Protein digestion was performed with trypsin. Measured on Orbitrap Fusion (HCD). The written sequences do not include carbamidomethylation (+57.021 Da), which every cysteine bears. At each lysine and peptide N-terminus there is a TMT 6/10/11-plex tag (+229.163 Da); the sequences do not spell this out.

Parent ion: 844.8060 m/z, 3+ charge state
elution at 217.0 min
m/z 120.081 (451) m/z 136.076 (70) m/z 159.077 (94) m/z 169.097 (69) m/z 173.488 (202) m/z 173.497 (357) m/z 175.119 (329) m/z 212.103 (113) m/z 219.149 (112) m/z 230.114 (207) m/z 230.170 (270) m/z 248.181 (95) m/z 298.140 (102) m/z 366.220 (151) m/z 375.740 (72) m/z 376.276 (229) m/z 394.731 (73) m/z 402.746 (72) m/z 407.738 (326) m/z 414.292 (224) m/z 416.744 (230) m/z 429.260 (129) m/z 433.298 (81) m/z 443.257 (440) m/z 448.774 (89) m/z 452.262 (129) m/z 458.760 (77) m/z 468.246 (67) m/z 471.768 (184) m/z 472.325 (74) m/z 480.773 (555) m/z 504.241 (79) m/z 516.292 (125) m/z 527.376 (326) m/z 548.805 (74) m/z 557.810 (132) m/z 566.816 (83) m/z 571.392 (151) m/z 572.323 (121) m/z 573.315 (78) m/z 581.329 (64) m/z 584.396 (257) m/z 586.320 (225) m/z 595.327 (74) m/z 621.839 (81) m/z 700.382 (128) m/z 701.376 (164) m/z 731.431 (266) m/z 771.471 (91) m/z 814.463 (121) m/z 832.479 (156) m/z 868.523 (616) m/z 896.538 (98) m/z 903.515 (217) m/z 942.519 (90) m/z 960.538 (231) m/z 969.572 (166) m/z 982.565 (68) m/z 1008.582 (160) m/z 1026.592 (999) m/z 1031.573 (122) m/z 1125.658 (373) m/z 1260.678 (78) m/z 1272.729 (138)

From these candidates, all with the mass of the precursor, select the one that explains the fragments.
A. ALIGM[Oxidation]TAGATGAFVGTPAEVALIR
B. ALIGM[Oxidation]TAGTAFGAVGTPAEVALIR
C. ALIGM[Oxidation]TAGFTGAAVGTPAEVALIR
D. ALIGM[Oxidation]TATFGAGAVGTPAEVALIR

Choice A, ALIGM[Oxidation]TAGATGAFVGTPAEVALIR.

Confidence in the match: 0.99
Ion assignments:
120.081	Imm-F
159.077	int TG
169.097	int PA
175.119	y1
212.103	int TAG-H2O
230.114	int TAG
230.170	cleaved tag
298.140	int PAE
414.292	b2
468.246	int PAEVA
472.325	y4
527.376	b3
571.392	y5
581.329	int PAEVAL
584.396	b4
731.431	b5
771.471	y7
814.463	b6-H2O
832.479	b6
868.523	y8
896.538	b8-CH4SO
903.515	b7
942.519	b8-H2O
960.538	b8
969.572	y9
1008.582	y10-H2O
1026.592	y10
1031.573	b9
1125.658	y11
1260.678	b12
1272.729	y12